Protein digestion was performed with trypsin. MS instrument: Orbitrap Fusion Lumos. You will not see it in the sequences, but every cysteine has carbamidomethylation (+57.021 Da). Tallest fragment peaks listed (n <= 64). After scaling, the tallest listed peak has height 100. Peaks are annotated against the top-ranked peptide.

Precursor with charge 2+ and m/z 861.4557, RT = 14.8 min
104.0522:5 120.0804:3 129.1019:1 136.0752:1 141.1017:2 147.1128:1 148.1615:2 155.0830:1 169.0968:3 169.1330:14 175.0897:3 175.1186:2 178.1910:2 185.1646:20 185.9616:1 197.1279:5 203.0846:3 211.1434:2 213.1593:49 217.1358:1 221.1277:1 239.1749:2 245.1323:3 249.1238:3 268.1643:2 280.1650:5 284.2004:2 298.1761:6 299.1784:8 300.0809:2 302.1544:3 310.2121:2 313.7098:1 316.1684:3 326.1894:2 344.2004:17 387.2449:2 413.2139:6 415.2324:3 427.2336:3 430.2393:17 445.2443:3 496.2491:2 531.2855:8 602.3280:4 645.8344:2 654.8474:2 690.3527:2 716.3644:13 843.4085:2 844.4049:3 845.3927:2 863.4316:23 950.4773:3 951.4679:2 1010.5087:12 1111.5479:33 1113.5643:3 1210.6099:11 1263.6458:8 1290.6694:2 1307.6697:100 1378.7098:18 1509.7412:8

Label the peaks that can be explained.
ion	m/z
imm. M	104.0522
imm. F	120.0804
int(AP-CO)	141.1017
int(AP)	169.0968
int(PV-CO)	169.1330
int(MA-CO)	175.0897
y1	175.1186
a2	185.1646
int(PV)	197.1279
int(MA)	203.0846
b2	213.1593
int(LM-CO)	217.1358
int(TF-CO)	221.1277
int(LM)	245.1323
int(TF)	249.1238
int(APV)	268.1643
int(PVT-H2O)	280.1650
int(PVT)	298.1761
int(LMA)	316.1684
b3-H2O	326.1894
b3	344.2004
y4-NH3	413.2139
b4	415.2324
y4	430.2393
int(PVTF)	445.2443
y5	531.2855
y6	602.3280
y12-NH3++	645.8344
y7	716.3644
y8	863.4316
y9	1010.5087
y10	1111.5479
y11	1210.6099
y12	1307.6697
y13	1378.7098
y14	1509.7412

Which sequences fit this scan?
VLMAPVTFFNATPTGR
Chance of being right: 0.99

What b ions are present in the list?
b2, b3 and b4.

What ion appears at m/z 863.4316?
The peak at m/z 863.4316 is y8: the last 8 residues (FNATPTGR), charge 1+.

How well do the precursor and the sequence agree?
The mass error is -0.1 ppm, as the calculated m/z is 861.4558.